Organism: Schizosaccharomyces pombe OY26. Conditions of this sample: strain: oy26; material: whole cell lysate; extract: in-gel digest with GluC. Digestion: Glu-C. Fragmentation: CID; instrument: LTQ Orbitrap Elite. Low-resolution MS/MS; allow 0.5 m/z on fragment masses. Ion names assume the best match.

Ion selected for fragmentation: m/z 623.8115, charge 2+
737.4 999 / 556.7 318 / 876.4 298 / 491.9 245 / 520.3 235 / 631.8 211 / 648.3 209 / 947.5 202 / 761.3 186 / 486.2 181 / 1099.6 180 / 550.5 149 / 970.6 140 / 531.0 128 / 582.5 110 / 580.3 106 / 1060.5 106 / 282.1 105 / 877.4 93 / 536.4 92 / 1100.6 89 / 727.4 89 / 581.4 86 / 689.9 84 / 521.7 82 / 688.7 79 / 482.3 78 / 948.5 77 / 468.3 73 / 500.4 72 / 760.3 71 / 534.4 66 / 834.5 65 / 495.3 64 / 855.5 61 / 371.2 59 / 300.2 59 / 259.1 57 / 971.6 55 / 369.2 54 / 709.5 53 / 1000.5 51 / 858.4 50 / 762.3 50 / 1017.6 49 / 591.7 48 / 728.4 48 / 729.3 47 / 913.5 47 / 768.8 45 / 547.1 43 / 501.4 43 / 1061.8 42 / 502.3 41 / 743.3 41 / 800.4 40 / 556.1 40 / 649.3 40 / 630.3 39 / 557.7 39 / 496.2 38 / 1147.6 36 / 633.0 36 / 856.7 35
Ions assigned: y2-H2O 259.1; b3-H2O 282.1; b3 300.2; b4 371.2; b5-H2O 468.3; y4 520.3; y9++ 531.0; b10++ 550.5; y5-H2O 630.3; y5 648.3; y5 iso1 649.3; b7-H2O 709.5; b7 727.4; b7 iso1 728.4; y6-H2O 743.3; y6 761.3; y6 iso1 762.3; b8 855.5; b8 iso1 856.7; y7-H2O 858.4; y7 876.4; y7 iso1 877.4; y8 947.5; y8 iso1 948.5; b9 970.6; b9 iso1 971.6; y9 1060.5; b10 1099.6; b10 iso1 1100.6; y10 1147.6
Call: VSLADLQKDEE
Certainty: 0.99
Error: -0.3 ppm | Bonds covered: 10 of 10 | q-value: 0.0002